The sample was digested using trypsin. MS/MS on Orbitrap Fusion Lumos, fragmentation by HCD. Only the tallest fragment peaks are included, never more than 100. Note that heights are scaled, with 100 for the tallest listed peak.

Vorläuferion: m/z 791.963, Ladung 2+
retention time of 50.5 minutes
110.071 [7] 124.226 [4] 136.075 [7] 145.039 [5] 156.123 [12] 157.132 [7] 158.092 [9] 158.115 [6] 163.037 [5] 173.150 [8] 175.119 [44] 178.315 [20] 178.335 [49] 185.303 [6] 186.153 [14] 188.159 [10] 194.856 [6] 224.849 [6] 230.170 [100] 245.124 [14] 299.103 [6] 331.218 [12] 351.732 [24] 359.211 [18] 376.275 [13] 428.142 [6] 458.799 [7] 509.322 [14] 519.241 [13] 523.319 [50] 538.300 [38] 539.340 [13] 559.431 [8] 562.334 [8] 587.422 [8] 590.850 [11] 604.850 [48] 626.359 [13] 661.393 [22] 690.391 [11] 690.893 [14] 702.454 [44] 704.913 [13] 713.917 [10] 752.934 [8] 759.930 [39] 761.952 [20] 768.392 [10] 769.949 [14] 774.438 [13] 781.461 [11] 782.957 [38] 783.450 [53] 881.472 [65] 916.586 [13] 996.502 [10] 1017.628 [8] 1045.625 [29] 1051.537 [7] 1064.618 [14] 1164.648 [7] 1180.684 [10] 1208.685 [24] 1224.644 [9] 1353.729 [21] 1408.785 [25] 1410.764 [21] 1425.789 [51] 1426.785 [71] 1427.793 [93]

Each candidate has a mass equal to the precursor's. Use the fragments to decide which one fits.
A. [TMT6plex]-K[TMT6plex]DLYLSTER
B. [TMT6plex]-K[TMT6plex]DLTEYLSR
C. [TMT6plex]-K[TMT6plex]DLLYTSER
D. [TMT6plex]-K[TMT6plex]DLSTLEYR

Final answer: B, [TMT6plex]-K[TMT6plex]DLTEYLSR.

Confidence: 99%
Peak identities: 175.119 = y1, 538.300 = y4, 768.392 = y6, 881.472 = y7, 996.502 = y8, 587.422 = b1, 702.454 = b2, 916.586 = b4, 458.799 = b4(2+), 1045.625 = b5, 523.319 = b5(2+), 1208.685 = b6, 604.850 = b6(2+), 661.393 = b7(2+), 1408.785 = b8, 704.913 = b8(2+), 158.092 = y1-NH3, 245.124 = y2-NH3, 559.431 = a1, 1017.628 = a5, 782.957 = p-H2O(2+), 783.450 = p-NH3(2+), 136.075 = immonium Y, 230.170 = cleaved tag